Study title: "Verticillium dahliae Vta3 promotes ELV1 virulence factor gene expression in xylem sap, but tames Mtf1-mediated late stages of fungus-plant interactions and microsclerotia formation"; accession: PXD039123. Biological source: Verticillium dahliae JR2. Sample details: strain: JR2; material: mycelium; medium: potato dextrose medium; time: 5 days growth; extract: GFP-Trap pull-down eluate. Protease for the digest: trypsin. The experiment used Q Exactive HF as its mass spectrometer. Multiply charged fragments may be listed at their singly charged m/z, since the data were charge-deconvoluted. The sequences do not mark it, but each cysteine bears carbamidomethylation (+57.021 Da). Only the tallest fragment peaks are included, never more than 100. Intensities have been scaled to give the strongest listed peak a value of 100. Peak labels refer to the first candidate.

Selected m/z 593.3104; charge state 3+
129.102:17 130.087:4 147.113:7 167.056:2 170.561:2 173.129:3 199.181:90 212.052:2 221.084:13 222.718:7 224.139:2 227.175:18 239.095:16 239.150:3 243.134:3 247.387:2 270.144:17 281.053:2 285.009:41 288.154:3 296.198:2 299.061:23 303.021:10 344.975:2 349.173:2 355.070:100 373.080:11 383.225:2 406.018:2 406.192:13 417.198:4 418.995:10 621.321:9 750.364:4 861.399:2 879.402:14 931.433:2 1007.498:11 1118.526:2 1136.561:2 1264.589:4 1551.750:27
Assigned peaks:
  129.102 y1-H2O+
  130.087 y1-NH3+
  147.113 y1+
  199.181 a2+
  227.175 b2+
  243.134 internal-IE
  270.144 internal-ISS-H2O
  288.154 internal-ISS
  296.198 b3-H2O+
  349.173 y3+
  383.225 b4-H2O+
  406.192 y4+
  417.198 internal-SSIE
  621.321 y6+
  750.364 y7+
  861.399 y8-H2O+
  879.402 y8+
  1007.498 y9+
  1118.526 y10-NH3+
  1264.589 y11+
  1551.750 y14+
Hits:
1) IISSIEQKEESKGSDK (firm, 99%)
Modifications: none | Mass error: -0.6 ppm | Share of listed intensity explained: 50% | Bond coverage: 9 of 15 | Order not shown by the fragments: S3-I5, E6-Q7, S11-K12, S14-D15